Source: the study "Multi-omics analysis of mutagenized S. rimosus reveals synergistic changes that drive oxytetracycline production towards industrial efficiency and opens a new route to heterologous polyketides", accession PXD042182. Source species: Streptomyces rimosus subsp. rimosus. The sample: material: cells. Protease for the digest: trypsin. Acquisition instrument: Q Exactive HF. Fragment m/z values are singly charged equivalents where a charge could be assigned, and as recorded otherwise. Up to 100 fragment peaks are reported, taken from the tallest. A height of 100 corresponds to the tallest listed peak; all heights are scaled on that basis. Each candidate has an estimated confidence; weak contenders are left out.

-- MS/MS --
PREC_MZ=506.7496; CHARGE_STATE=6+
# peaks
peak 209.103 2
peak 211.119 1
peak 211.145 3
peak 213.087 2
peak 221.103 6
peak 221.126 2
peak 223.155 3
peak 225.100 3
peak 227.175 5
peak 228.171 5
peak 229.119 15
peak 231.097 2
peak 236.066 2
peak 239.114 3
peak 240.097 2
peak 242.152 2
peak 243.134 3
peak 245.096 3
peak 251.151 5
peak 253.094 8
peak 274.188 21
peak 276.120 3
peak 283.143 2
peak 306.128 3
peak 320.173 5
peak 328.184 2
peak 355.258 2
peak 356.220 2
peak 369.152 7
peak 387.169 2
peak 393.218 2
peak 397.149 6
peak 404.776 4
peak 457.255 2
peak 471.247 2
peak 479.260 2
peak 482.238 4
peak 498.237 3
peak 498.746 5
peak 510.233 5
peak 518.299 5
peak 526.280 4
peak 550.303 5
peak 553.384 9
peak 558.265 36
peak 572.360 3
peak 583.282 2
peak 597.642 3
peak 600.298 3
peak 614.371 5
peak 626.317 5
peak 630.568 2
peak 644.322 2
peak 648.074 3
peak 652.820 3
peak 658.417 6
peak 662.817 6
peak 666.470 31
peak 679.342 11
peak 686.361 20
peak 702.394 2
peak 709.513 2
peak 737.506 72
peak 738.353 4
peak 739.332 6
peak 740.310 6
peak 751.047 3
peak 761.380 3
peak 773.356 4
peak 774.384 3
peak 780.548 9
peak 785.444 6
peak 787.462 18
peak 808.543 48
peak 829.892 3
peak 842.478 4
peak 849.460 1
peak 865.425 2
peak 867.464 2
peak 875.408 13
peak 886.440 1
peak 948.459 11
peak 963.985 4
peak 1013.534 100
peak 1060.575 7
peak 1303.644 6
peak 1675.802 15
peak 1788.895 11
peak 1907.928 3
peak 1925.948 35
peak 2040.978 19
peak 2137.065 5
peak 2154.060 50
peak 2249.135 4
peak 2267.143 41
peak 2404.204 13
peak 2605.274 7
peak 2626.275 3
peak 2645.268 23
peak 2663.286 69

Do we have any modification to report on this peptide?
None to report.

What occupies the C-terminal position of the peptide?
Arginine (R).

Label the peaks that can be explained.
{"y4": 518.299, "y6 +QD": 761.380, "y10": 1303.644, "y12^2 +GD": 738.353, "y14 +LS": 1675.802, "y15 +L": 1788.895, "y16 +H": 1925.948, "y17 +D": 2040.978, "y18 +L": 2154.060, "y19 +L": 2267.143, "y20 +H": 2404.204, "y23 +GSD": 2663.286, "b3 +AIG": 242.152, "y13-NH3^2": 773.356, "y14-NH3^2": 829.892, "y15-NH3^2": 886.440, "y16-H2O": 1907.928, "y19-H2O": 2249.135, "y23-H2O": 2645.268, "GSDH internal": 397.149, "DHLL internal": 479.260}

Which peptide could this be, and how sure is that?
#1 AIGMGSDHLLDHLLSGDRDRDQDETIR: secure, 99%

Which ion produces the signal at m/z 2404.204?
m/z 2404.204 represents y20, namely the last 20 residues (HLLDHLLSGDRDRDQDETIR), charge 1+.

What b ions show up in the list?
b3.

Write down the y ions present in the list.
y4, y6, y10, y12, y14, y15, y16, y17, y18, y19, y20 and y23.

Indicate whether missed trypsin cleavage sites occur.
2 missed: after R18 and R20.